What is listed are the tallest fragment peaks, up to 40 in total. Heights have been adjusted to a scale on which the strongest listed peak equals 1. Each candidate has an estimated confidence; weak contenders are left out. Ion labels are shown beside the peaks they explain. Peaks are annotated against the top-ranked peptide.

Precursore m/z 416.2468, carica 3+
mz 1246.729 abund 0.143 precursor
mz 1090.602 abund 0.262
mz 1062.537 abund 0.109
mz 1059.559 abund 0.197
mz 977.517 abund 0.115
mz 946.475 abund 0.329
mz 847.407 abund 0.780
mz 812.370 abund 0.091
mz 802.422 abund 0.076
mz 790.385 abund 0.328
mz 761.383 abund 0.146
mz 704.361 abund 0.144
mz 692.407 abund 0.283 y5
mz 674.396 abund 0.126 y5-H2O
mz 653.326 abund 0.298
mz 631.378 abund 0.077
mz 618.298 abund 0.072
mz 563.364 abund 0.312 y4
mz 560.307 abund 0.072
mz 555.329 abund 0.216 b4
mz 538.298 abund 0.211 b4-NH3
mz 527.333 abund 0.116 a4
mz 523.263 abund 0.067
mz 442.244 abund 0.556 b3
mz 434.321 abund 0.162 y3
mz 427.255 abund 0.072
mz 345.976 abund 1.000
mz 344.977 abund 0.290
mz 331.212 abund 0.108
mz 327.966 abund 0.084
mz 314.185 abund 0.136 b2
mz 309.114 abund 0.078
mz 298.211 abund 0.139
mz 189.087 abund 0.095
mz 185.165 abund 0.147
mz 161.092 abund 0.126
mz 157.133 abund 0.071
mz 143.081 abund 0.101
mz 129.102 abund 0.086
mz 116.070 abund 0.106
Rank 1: R[Label:13C(6)15N(4)]FQLEELR[Label:13C(6)15N(4)]K[Label:13C(6)15N(2)] 99%
PTMs: a heavy SILAC label on R1, a heavy SILAC label on R8 and a heavy SILAC label on K9
Formula: C36[13C]18H91N7[15N]10O15
Monoisotopic mass: 1245.7188 Da
Mass error: -0.2 ppm
Intensity explained: 29%
Bonds covered: 5 of 8
Taxon: Homo sapiens
Observed mass: 1245.719 Da
Residues the ladder does not order: R1-F2, L7-K9

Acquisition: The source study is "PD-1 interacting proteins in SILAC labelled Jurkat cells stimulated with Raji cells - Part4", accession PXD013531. Biological source: Homo sapiens. The sample: strain: Jurkat T cells with heavy-labelled Raji B cells; material: PD-1-OST affinity-purified complexes from cell lysate; extract: Strep-Tactin affinity purification. Protein cleavage by trypsin. Spectra from Orbitrap Fusion Lumos. Fragments with a clear isotope pattern were recalculated as singly charged ions.